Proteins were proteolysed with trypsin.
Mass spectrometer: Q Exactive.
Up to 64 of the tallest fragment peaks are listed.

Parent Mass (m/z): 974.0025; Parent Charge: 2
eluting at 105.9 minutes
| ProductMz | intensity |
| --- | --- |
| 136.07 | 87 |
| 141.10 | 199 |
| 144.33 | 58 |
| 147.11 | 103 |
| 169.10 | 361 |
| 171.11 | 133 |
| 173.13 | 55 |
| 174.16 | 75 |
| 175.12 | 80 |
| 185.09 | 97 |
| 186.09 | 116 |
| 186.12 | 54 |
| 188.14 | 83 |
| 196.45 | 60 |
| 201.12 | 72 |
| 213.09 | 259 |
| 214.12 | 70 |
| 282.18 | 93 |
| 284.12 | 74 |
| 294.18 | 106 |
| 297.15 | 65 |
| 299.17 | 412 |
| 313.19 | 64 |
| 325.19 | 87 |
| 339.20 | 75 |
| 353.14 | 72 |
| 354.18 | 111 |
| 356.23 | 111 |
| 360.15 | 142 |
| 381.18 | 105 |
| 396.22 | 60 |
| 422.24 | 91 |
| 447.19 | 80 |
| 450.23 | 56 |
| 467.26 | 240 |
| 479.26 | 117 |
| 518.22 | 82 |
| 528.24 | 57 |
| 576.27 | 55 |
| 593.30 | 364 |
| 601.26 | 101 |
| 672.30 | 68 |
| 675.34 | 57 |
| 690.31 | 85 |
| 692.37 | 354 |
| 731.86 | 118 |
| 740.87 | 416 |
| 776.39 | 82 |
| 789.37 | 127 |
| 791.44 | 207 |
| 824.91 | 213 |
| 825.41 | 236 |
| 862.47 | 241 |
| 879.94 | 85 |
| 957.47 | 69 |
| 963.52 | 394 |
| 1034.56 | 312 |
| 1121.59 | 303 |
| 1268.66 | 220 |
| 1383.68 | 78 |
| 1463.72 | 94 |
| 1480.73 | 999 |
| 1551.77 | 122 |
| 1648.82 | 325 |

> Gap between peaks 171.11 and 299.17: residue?
gap=128.06; residue=glutamine (Q); residue mass=128.06

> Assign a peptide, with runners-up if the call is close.
IGQPAPDFSATAVVNGQFK [99%]

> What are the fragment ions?
- 141.10: int. PA-CO
- 147.11: y1
- 169.10: int. PA
- 171.11: b2
- 185.09: int. PD-CO
- 186.09: int. GQ
- 186.12: int. VN-CO
- 213.09: int. PD
- 214.12: int. VN
- 284.12: int. APD
- 294.18: y2
- 297.15: int. QPA
- 299.17: b3
- 313.19: int. VVN
- 354.18: int. GQPA
- 360.15: int. PDF
- 381.18: int. PAPD
- 396.22: b4
- 422.24: y3
- 447.19: int. PDFS
- 450.23: b5-NH3
- 467.26: b5
- 479.26: y4
- 518.22: int. PDFSA
- 528.24: int. PAPDF
- 576.27: y5-NH3
- 593.30: y5
- 675.34: y6-NH3
- 692.37: y6
- 731.86: y14-H2O(2+)
- 740.87: y14(2+)
- 776.39: y15(2+)
- 791.44: y7
- 824.91: y16(2+)
- 825.41: y16(2+) iso1
- 862.47: y8
- 879.94: y17-H2O(2+)
- 963.52: y9
- 1034.56: y10
- 1121.59: y11
- 1268.66: y12
- 1383.68: y13
- 1463.72: y14-NH3
- 1480.73: y14
- 1551.77: y15
- 1648.82: y16

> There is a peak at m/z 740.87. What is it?
m/z 740.87, ion y14(2+), the last 14 residues (PDFSATAVVNGQFK), charge 2+.

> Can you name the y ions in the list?
y1, y2, y3, y4, y5, y6, y7, y8, y9, y10, y11, y12, y13, y14, y15 and y16.